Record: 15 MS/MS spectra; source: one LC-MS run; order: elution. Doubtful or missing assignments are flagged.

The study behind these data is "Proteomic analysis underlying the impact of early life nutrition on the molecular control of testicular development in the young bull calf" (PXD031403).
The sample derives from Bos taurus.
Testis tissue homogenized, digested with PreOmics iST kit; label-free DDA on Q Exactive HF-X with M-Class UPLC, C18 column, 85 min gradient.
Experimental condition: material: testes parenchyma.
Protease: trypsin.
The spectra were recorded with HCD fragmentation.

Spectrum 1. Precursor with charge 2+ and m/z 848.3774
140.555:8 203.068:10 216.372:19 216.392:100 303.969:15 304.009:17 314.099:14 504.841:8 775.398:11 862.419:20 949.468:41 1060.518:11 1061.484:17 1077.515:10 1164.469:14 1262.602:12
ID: DSETGQQSSGQENTVK via the M+1 peak
Match probability: 90%
Matched intensity: 36%; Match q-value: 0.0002; Residues whose order the peaks leave open: D1-S2, E3-T4, G5-Q6, G10-K16
Fragment ions: 203.068: b_2, 314.099: b_3-H2O, 775.398: y_7, 862.419: y_8, 949.468: y_9, 1077.515: y_10, 1262.602: y_12

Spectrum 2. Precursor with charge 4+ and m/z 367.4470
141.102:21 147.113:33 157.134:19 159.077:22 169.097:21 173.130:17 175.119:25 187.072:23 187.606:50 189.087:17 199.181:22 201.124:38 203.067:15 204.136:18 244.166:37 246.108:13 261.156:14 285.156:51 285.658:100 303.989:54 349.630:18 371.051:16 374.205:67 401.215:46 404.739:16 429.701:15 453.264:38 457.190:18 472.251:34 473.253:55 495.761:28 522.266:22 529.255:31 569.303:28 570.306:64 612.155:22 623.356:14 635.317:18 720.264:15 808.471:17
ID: VTSDASPGKLEHPK via the M+1 peak
Match probability: 90%
Matched intensity: 18%; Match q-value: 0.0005; Residues whose order the peaks leave open: V1-T2, S3-S6, G8-K9, L10-H12
Fragment ions: 147.113: y_1, 173.130: a_2, 201.124: b_2, 244.166: y_2, 404.739: y_7 2+, 453.264: y_8 2+, 623.356: y_5, 808.471: y_7

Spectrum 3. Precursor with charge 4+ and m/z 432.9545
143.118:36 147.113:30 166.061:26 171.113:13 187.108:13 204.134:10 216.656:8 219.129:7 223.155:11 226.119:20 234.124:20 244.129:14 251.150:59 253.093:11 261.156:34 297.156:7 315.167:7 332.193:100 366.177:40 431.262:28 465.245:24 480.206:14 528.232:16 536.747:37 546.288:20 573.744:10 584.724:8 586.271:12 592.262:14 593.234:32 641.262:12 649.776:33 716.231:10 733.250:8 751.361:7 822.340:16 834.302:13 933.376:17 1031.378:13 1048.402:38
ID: IHDVTGRDC(cam)Q(deam)DVANK
Match probability: 55%
Also possible: IHDVTGR(cit)DC(cam)QDVANK [5%]
Same sequence; the site is what is uncertain.
Fragment ions under the best match: 143.118: internal-VA-CO, 147.113: y_1, 171.113: internal-VA, 223.155: a_2, 244.129: y_2-NH3, 251.150: b_2, 253.093: internal-HD, 261.156: y_2, 315.167: y_3-NH3, 332.193: y_3, 366.177: b_3, 431.262: y_4, 465.245: b_4, 528.232: b_14 3+, 546.288: y_5, 573.744: y_10-NH3 2+, 592.262: b_10 2+, 641.262: b_11-NH3 2+, 649.776: b_11 2+

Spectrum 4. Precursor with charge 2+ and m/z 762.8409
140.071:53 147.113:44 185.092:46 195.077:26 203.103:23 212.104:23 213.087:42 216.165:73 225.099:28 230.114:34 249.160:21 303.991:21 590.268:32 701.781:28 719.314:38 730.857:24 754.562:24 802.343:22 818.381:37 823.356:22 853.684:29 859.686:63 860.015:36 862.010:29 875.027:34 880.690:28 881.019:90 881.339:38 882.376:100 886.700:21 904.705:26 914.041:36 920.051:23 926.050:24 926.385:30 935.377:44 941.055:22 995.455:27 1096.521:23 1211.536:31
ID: ANQDTIYEGM(ox)GGPR
Match probability: 75%
Also possible: ANQDTIYEGMGGP(ox)R [10%]
Same sequence; the site is what is uncertain.
Fragment ions under the best match: 590.268: y_6, 719.314: y_7, 818.381: y_8-CH4SO, 882.376: y_8, 995.455: y_9, 1096.521: y_10, 1211.536: y_11

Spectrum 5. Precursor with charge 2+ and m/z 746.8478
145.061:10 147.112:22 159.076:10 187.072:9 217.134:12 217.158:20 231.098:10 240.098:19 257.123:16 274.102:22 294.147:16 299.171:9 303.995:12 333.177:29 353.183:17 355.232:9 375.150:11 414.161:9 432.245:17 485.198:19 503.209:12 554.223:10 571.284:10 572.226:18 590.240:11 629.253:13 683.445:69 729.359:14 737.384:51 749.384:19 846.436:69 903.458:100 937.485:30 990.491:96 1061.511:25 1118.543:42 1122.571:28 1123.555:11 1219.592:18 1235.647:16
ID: SGETGASGPP(ox)GFVGEK
Match probability: 70%
Fragment ions: 145.061: b_2, 147.112: y_1, 159.076: internal-TG, 187.072: internal-GE, 231.098: internal-ET, 274.102: b_3, 333.177: y_3, 375.150: b_4, 414.161: b_5-H2O, 432.245: y_4, 485.198: b_6-H2O, 503.209: b_6, 571.284: internal-PP(ox)GFVG, 572.226: b_7-H2O, 590.240: b_7, 629.253: b_8-H2O, 749.384: y_7, 846.436: y_8, 903.458: y_9, 990.491: y_10, 1118.543: y_12, 1219.592: y_13

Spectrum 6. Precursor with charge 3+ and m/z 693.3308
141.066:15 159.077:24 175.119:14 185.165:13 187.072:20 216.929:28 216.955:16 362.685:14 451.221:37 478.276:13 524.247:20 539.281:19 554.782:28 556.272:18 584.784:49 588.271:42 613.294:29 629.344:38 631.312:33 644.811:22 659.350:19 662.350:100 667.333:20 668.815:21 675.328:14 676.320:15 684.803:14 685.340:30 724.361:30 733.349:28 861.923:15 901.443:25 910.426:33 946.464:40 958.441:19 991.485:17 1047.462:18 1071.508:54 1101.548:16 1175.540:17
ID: not identified

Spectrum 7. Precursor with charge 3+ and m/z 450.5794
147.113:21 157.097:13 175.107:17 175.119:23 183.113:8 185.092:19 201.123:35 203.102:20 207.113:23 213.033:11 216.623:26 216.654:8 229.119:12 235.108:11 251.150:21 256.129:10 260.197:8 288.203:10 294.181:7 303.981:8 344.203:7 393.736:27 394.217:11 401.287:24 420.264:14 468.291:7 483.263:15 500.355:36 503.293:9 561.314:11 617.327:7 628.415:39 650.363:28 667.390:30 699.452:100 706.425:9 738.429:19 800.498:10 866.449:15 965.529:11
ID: VEGVVC(cam)K(cam)QVFK
Match probability: 75%
Fragment ions: 147.113: y_1, 201.123: a_2, 229.119: b_2, 294.181: y_2, 483.263: y_7 2+, 561.314: y_9 2+, 617.327: y_10-NH3 2+, 706.425: y_5, 866.449: y_6, 965.529: y_7

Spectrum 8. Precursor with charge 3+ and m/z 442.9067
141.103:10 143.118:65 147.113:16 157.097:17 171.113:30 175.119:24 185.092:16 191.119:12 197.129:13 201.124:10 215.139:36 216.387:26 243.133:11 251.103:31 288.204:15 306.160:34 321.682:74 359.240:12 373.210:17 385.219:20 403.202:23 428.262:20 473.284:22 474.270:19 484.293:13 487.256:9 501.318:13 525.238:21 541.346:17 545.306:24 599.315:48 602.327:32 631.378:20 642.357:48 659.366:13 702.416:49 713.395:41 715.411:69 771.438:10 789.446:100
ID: RLDVDLQNPEK
Match probability: 80%
Fragment ions: 147.113: y_1, 373.210: y_3, 385.219: b_3, 484.293: b_4, 487.256: y_4, 599.315: b_5

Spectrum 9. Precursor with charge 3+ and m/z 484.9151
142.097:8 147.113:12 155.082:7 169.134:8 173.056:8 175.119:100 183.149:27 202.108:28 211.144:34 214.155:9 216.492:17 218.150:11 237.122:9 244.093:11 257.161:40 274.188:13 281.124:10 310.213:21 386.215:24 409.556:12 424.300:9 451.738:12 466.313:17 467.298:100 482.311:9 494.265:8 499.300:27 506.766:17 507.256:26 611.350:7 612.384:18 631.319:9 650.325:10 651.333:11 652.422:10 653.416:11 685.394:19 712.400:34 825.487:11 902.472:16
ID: DST(-h2o)EAAAITEHVVK
Match probability: 10%
Also possible: D(-h2o)STEAAAITEHVVK [10%]; DSTE(-h2o)AAAITEHVVK [10%]; DS(-h2o)TEAAAITEHVVK [5%]
Same sequence; the site is what is uncertain.
Fragment ions under the best match: 147.113: y_1, 482.311: y_4, 611.350: y_5, 712.400: y_6, 825.487: y_7

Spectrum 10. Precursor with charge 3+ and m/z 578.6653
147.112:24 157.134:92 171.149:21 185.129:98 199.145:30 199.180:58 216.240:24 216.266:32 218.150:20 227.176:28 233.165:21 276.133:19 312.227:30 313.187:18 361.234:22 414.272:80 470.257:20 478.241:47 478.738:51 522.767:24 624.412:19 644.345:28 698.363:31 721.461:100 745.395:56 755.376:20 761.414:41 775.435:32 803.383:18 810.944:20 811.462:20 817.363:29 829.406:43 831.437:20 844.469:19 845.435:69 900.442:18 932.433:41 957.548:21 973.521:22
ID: IAATLK(cam)ENDPPIPVAK
Match probability: 30%
Fragment ions: 147.112: y_1, 157.134: a_2, 185.129: b_2, 218.150: y_2, 361.234: y_7 2+, 414.272: y_4, 624.412: y_6, 721.461: y_7, 775.435: y_14 2+

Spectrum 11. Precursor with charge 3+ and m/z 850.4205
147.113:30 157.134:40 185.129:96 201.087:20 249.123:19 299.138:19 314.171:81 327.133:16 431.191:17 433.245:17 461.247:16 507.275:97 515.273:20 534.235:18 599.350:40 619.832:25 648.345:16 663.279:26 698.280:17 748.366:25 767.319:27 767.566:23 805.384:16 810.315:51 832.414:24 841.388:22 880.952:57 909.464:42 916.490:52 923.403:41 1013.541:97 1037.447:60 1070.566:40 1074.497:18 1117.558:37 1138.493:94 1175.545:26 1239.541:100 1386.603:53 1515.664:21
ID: none found

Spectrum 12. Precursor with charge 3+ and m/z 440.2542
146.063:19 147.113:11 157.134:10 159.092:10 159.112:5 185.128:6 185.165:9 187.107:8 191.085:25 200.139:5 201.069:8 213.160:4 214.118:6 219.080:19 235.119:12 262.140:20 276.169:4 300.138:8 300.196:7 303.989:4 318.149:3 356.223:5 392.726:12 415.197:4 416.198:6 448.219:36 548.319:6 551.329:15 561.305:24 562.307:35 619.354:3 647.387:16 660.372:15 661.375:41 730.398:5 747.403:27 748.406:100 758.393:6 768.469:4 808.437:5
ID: ALVNLAADPGLHK
Match probability: 50%
Fragment ions: 147.113: y_1, 157.134: a_2, 185.128: b_2, 276.169: y_5 2+, 551.329: y_5, 808.437: y_8

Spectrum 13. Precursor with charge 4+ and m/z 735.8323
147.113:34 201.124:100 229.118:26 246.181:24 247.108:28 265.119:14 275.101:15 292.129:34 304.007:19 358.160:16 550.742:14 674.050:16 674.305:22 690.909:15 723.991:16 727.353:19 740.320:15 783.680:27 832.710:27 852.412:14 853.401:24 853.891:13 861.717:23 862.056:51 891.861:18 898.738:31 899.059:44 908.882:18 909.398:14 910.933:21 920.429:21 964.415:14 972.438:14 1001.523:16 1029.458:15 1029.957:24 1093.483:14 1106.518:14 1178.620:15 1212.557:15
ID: DLQSFYQLQSHYEEEHSGEDRDVK via the M+1 peak
Match probability: 80%
Also possible: DLQ(deam)SFYQLQSHYEEEHSGEDRDVK [10%]
Either deamidation, or the instrument picked a heavier isotope.
Fragment ions under the best match: 147.113: y_1, 201.124: a_2, 229.118: b_2, 246.181: y_2, 783.680: y_19 3+, 832.710: y_20 3+, 861.717: y_21 3+, 862.056: y_21 3+ 13C, 908.882: y_15 2+, 964.415: y_16-NH3 2+, 1029.458: y_17 2+, 1029.957: y_17 2+ 13C, 1093.483: y_18 2+, 1106.518: b_9-NH3

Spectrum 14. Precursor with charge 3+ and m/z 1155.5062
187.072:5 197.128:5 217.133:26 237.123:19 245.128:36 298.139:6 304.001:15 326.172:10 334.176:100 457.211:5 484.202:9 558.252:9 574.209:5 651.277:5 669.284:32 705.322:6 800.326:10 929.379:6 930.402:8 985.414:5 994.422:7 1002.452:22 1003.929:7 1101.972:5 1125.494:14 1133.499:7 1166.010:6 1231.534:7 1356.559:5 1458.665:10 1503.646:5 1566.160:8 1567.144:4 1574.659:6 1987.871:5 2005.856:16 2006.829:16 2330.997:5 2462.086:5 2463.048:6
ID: TGGEGGDGSNVREQFASNIEPVEMPEAGEGQPFA via the M+1 peak
Match probability: 25%
Also possible: TGGEGGDGSNVREQFASN(deam)IEPVEMPEAGEGQPFA [10%]; TGGEGGDGSN(deam)VREQFASNIEPVEMPEAGEGQPFA [10%]
Fragment ions under the best match: 187.072: internal-GE, 197.128: internal-PV, 217.133: internal-PF-CO, 237.123: y_2, 245.128: internal-PF, 298.139: internal-PEA, 326.172: internal-EPV, 334.176: y_3, 457.211: internal-PVEM, 484.202: internal-PEAGE, 574.209: b_7, 705.322: y_7, 930.402: b_19-NH3 2+, 985.414: y_10-NH3, 994.422: b_20-H2O 2+, 1002.452: y_10, 1133.499: y_11, 1166.010: b_23 2+, 1231.534: b_24 2+, 1458.665: y_14, 1987.871: b_20-H2O, 2005.856: b_20, 2462.086: b_24

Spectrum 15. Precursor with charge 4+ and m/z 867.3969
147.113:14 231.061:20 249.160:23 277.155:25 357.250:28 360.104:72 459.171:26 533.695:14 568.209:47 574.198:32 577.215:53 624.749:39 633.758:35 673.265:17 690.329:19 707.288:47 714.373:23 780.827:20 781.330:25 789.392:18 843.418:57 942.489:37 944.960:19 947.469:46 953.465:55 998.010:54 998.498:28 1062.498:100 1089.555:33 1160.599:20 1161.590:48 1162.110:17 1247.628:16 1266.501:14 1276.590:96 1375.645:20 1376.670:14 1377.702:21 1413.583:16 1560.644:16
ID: M(ox)HHDDGLEDSLFFPSGTTNTSAFVEQNDPLK via the M+1 peak
Match probability: 85%
Matched intensity: 49%; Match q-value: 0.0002; Residues whose order the peaks leave open: M1-D9, P14-T20, Q26-D28, P29-L30
Fragment ions: 147.113: y_1, 231.061: internal-DD, 357.250: y_3, 533.695: b_9 2+, 568.209: b_10-H2O 2+, 577.215: b_10 2+, 624.749: b_11-H2O 2+, 633.758: b_11 2+, 707.288: b_12 2+, 714.373: y_6, 780.827: b_13 2+, 781.330: b_13 2+ 13C, 843.418: y_7, 942.489: y_8, 944.960: y_18-NH3 2+, 953.465: y_18 2+, 1089.555: y_9, 1160.599: y_10, 1247.628: y_11, 1266.501: b_11, 1413.583: b_12, 1560.644: b_13